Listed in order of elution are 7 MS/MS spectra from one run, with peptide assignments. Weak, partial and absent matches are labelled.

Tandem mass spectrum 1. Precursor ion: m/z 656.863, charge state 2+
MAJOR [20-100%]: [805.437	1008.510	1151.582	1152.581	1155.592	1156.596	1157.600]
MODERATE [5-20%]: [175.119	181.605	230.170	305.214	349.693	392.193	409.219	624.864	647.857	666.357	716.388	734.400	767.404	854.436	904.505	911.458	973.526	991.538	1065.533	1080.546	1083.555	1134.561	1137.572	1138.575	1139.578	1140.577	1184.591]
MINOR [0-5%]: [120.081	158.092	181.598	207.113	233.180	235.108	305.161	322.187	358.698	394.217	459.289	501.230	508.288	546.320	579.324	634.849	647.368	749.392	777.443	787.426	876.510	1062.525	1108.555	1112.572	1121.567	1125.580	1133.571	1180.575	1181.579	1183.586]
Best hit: (tmtpro)-PGSTSAVSFR
Chance of being right: 0.99
Lower-ranked matches: none close
Peak annotations:
m/z 805.437: b6
m/z 175.119: y1
m/z 305.214: tag ion
m/z 904.505: b7
m/z 734.400: b5
m/z 911.458: y9
m/z 392.193: y3-NH3
m/z 666.357: y6
m/z 991.538: b8
m/z 409.219: y3
m/z 716.388: b5-H2O
m/z 647.857: p-H2O^2+
m/z 973.526: b8-H2O
m/z 767.404: y7
m/z 854.436: y8
m/z 787.426: b6-H2O
m/z 305.161: y2-NH3
m/z 579.324: y5
m/z 158.092: y1-NH3
m/z 322.187: y2
m/z 647.368: b4
m/z 546.320: b3
m/z 120.081: Imm-F
m/z 459.289: b2
m/z 777.443: a6
m/z 508.288: y4
m/z 876.510: a7
m/z 749.392: y7-H2O

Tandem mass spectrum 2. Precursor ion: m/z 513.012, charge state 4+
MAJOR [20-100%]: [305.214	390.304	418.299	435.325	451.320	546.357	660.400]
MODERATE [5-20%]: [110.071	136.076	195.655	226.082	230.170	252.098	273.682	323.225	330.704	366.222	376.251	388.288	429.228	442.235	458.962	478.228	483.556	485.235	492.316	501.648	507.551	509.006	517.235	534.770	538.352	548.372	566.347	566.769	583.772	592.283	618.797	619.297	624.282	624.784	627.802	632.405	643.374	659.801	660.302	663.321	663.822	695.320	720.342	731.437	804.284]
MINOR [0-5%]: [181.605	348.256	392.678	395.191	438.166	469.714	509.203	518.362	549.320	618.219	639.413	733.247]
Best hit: none found

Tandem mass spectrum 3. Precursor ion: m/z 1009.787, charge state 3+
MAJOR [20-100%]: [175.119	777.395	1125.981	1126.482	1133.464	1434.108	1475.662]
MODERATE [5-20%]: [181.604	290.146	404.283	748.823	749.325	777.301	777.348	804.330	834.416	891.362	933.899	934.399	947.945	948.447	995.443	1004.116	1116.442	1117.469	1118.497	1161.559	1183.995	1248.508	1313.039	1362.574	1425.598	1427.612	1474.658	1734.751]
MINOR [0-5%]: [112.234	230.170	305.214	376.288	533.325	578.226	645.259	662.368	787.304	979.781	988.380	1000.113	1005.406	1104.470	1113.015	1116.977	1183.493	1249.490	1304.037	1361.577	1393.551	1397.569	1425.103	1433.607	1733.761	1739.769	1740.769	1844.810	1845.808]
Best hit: (tmtpro)-VEEDGPTEGPTDILDQNSPQC(cam)EDR with a sodium ion in place of a proton (+21.982 Da) (unlocalised)
Chance of being right: 0.90
Lower-ranked matches: none close
Peak annotations:
m/z 1126.482: y20^2+ 13C
m/z 1133.464: y9
m/z 1125.981: y20^2+
m/z 175.119: y1
m/z 777.395: b4
m/z 1475.662: y12 13C
m/z 1474.658: y12
m/z 934.399: y16^2+ 13C
m/z 1117.469: y20-NH3^2+
m/z 1004.116: p-NH3^3+
m/z 404.283: b1
m/z 933.899: y16^2+
m/z 1183.995: y21^2+ 13C
m/z 1116.442: y9-NH3
m/z 804.330: y6
m/z 290.146: y2
m/z 891.362: y7
m/z 1362.574: y11 13C
m/z 1161.559: b8
m/z 834.416: b5
m/z 533.325: b2
m/z 376.288: a1
m/z 1116.977: y20-H2O^2+
m/z 1361.577: y11
m/z 1005.406: y8
m/z 988.380: y8-NH3
m/z 662.368: b3
m/z 1183.493: y21^2+
m/z 787.304: y6-NH3
m/z 305.214: tag ion

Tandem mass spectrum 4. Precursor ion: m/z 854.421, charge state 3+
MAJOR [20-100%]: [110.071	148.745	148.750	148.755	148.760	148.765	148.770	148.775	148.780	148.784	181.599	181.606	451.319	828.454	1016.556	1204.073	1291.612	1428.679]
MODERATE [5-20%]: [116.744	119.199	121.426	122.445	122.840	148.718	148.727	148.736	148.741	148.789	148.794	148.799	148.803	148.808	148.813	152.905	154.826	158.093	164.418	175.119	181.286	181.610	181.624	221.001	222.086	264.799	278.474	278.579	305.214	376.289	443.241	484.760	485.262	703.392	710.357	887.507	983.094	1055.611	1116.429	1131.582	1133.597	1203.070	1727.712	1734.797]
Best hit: (tmtpro)-IGTHN(deam)GTFHC(cam)DEALAC(cam)ALLR
Chance of being right: 0.85
Lower-ranked matches: none close
Peak annotations:
m/z 1291.612: y11
m/z 110.071: Imm-H
m/z 1016.556: y9
m/z 1428.679: y12
m/z 828.454: b5
m/z 305.214: tag ion
m/z 703.392: y6
m/z 175.119: y1
m/z 443.241: b6^2+
m/z 887.507: y8
m/z 1131.582: y10
m/z 1133.597: b8
m/z 485.262: b7-H2O^2+ 13C
m/z 484.760: b7-H2O^2+
m/z 158.093: y1-NH3

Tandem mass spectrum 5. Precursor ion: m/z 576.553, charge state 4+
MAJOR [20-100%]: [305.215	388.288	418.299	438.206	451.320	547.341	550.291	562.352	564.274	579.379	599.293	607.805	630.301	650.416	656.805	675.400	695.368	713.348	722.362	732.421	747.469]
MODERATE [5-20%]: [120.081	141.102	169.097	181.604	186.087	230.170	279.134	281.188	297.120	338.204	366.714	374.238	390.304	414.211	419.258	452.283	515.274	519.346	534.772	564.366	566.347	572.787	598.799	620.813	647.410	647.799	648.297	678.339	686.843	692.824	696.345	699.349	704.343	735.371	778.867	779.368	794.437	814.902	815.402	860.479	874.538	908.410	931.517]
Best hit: not identified

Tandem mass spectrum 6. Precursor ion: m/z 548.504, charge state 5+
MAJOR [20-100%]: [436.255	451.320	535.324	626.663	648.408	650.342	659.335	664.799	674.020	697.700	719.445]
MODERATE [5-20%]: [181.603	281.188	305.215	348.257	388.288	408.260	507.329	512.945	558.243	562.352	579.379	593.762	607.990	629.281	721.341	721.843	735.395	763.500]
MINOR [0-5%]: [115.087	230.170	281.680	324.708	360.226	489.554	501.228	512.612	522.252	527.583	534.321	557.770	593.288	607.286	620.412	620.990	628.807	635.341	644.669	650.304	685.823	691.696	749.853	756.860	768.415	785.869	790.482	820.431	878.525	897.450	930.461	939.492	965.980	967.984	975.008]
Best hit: (tmtpro)-MVLAAAGGVEHQQLLDLAQK(tmtpro) + a calcium ion in place of two protons (+37.947 Da) (site open)
Chance of being right: 0.90
Lower-ranked matches: none close
Peak annotations:
m/z 535.324: b2
m/z 648.408: b3
m/z 436.255: b1
m/z 451.320: y1
m/z 650.342: y15^3+
m/z 697.700: y17^3+
m/z 674.020: y16^3+
m/z 719.445: b4
m/z 626.663: y14^3+
m/z 305.215: tag ion
m/z 579.379: y2
m/z 562.352: y2-NH3
m/z 763.500: y4
m/z 507.329: a2
m/z 408.260: a1
m/z 512.945: y10^3+ 13C
m/z 735.395: y18^3+
m/z 790.482: b5
m/z 281.680: y2-NH3^2+
m/z 512.612: y10^3+
m/z 975.008: y15^2+
m/z 620.412: a3
m/z 768.415: y10^2+
m/z 939.492: y14^2+

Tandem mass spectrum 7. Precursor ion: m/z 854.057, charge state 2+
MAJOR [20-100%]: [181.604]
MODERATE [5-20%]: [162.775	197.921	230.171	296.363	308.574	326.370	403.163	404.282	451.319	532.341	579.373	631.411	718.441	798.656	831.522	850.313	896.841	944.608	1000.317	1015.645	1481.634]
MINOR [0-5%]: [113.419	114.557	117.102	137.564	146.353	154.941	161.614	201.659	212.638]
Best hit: (tmtpro)-VQVSLLALAGK(tmtpro)
Chance of being right: 0.99
Lower-ranked matches: none close
Peak annotations:
m/z 451.319: y1
m/z 404.282: b1
m/z 631.411: b3
m/z 831.522: b5
m/z 944.608: b6
m/z 579.373: y3
m/z 532.341: b2
m/z 718.441: b4
m/z 1015.645: b7

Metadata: Sample: Mus musculus. Experimental condition: multiplex: pooled TMTpro-16plex channels of mixed experimental conditions. For digestion, trypsin was used. The mass spectrometer used was Orbitrap Eclipse, with HCD as the fragmentation method.